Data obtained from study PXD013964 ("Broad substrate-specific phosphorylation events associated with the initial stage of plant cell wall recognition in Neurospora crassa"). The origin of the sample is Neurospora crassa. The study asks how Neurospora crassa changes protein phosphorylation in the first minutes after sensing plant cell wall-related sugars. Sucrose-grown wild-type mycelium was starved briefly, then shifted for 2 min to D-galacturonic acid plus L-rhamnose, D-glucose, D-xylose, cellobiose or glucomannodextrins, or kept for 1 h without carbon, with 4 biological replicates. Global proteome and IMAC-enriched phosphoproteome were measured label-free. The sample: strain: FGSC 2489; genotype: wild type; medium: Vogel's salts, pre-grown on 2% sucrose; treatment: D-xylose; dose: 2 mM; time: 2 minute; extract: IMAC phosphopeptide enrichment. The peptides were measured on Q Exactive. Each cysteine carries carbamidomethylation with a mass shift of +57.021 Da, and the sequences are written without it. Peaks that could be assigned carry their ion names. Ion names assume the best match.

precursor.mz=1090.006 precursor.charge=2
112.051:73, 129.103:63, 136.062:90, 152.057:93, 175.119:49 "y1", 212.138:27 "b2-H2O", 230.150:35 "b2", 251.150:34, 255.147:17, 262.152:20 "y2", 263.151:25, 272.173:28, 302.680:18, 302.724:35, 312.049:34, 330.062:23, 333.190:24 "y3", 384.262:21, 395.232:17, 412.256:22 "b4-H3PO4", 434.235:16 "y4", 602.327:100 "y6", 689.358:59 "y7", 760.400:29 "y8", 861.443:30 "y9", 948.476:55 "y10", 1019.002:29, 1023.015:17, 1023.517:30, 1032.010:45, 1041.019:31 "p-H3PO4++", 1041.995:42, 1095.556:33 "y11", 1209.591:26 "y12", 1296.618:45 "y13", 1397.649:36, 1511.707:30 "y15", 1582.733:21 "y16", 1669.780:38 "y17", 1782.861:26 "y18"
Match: KTS[Phospho]ISANTSNFSTASPATASR, likely, 65%; KT[Phospho]SISANTSNFSTASPATASR, long shot, 25%
Too few site-determining ions to place the modification firmly.
Observed mass: 2177.997 Da